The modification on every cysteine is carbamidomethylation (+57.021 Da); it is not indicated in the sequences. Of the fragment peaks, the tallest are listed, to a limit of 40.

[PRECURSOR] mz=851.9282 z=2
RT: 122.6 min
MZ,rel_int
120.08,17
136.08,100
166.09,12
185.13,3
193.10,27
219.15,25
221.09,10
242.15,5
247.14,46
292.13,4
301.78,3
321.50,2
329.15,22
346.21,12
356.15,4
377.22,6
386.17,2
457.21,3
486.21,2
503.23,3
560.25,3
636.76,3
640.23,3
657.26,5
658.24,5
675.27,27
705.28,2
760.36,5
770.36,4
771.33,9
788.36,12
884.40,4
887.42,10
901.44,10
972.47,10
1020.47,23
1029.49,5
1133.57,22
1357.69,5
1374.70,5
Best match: FVVPSGNFGDILAGYF (0.99)
PTMs: none
Theoretical neutral mass: 1701.8403 Da
Precursor mass error: +0.9 ppm
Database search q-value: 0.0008
Protein match: Threonine synthase (SMACR_08873, A0A8S8ZFR0)
Residues: 285-300
Specificity: one end was not made by the enzyme
Residues the ladder does not order: F1-V2, P4-D10
Assignments: 166.09 y1; 329.15 y2; 386.17 y3; 457.21 y4; 247.14 b2; 346.21 b3; 1020.47 b10; 1133.57 b11; 1374.70 b14; 1357.69 b14-NH3; 219.15 a2; 185.13 int. LA; 193.10 int. GY-CO; 221.09 int. GY; 242.15 int. LAG; 292.13 int. AGY; 356.15 int. PSGN; 503.23 int. PSGNF; 560.25 int. PSGNFG; 120.08 imm(F); 136.08 imm(Y)

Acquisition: The sample analysed here came from Sordaria macrospora. Proteolysis was carried out with trypsin.